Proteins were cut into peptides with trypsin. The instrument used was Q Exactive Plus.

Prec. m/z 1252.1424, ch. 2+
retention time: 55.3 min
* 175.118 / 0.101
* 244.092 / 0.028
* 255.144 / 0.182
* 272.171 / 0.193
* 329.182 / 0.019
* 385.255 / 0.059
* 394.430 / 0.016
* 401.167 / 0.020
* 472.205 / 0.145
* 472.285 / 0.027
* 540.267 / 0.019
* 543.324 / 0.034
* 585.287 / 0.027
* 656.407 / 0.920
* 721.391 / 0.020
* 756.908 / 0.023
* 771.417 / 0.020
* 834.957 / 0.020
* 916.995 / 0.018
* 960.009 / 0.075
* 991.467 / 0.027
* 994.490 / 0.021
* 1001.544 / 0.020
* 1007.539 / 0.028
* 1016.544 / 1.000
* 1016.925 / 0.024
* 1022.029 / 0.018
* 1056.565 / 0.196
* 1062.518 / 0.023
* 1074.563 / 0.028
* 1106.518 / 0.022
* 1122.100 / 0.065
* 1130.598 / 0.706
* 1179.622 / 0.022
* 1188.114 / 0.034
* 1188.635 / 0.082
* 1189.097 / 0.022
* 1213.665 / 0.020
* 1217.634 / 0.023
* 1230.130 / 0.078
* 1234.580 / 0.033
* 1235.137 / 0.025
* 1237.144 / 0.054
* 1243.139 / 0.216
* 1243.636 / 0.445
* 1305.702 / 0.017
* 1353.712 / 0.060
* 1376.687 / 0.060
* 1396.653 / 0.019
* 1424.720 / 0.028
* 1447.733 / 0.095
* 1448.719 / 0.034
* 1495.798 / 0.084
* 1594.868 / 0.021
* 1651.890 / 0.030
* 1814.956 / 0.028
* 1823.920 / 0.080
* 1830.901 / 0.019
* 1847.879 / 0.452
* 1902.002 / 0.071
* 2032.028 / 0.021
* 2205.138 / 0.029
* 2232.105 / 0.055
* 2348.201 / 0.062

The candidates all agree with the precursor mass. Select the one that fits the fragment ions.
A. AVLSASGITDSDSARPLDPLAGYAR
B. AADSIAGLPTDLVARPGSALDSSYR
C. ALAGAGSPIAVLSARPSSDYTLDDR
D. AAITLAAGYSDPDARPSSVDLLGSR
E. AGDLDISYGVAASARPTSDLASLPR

Option E.

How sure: almost certain
Peak identities: y(20)++ = 1016.544, y(6) = 656.407, y(22)++ = 1130.598, b(19) = 1847.879, precursor-NH3++ = 1243.636, precursor-H2O++ = 1243.139, y(10) = 1056.565, y(2) = 272.171, y(2)-NH3 = 255.144, b(5) = 472.205, y(1) = 175.118, y(15)-NH3 = 1495.798, y(19)++ = 960.009, y(13)-NH3 = 1353.712, y(3) = 385.255, b(23) = 2232.105, y(5) = 543.324, y(23)++ = 1188.114, y(20)-H2O++ = 1007.539, b(3) = 244.092, y(4) = 472.285, b(6) = 585.287, b(10) = 991.467, b(11) = 1062.518, y(15)++ = 756.908, y(17)++ = 834.957, y(14)++ = 721.391, int(GDLD) = 401.167, int(VAAS) = 329.182